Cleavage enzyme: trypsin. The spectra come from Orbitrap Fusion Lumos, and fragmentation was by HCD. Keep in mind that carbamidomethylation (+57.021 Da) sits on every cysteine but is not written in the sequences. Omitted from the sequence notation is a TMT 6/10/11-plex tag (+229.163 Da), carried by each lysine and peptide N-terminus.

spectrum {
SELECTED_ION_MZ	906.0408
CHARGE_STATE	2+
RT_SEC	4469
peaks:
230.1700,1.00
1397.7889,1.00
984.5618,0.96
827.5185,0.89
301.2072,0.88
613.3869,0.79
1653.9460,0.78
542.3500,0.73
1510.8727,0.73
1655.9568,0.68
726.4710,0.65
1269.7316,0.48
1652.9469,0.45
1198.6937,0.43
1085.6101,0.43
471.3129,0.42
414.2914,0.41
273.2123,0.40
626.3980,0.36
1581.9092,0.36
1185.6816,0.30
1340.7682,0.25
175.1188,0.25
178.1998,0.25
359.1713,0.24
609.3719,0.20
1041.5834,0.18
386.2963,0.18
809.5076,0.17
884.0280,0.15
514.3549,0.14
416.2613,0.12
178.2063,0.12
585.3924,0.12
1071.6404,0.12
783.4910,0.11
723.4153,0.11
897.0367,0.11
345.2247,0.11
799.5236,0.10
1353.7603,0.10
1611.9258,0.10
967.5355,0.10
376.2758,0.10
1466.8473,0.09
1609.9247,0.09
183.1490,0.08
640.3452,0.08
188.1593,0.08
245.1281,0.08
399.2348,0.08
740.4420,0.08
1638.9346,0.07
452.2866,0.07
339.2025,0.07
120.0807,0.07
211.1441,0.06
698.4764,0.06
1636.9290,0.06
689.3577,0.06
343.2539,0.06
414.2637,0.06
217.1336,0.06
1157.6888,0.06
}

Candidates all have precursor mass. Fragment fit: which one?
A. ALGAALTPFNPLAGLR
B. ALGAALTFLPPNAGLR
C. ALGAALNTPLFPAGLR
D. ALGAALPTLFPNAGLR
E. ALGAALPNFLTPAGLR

The answer is A.

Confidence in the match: 99%
Assignments:
m/z 175.1188: y1
m/z 345.2247: y3
m/z 416.2613: y4
m/z 626.3980: y6
m/z 740.4420: y7
m/z 984.5618: y9
m/z 1085.6101: y10
m/z 1198.6937: y11
m/z 1269.7316: y12
m/z 1340.7682: y13
m/z 1397.7889: y14
m/z 1510.8727: y15
m/z 301.2072: b1
m/z 414.2914: b2
m/z 471.3129: b3
m/z 542.3500: b4
m/z 613.3869: b5
m/z 726.4710: b6
m/z 827.5185: b7
m/z 1071.6404: b9
m/z 1185.6816: b10
m/z 1466.8473: b13
m/z 399.2348: y4-NH3
m/z 609.3719: y6-NH3
m/z 723.4153: y7-NH3
m/z 967.5355: y9-NH3
m/z 809.5076: b7-H2O
m/z 273.2123: a1
m/z 386.2963: a2
m/z 514.3549: a4
m/z 585.3924: a5
m/z 698.4764: a6
m/z 799.5236: a7
m/z 1157.6888: a10
m/z 897.0367: parent-H2O²⁺
m/z 183.1490: int. PL-CO
m/z 211.1441: int. PL
m/z 217.1336: int. PF-CO
m/z 245.1281: int. PF
m/z 339.2025: int. PLAG
m/z 359.1713: int. PFN
m/z 452.2866: int. PLAGL
m/z 640.3452: int. PFNPLA
m/z 120.0807: imm(F)
m/z 230.1700: cleaved tag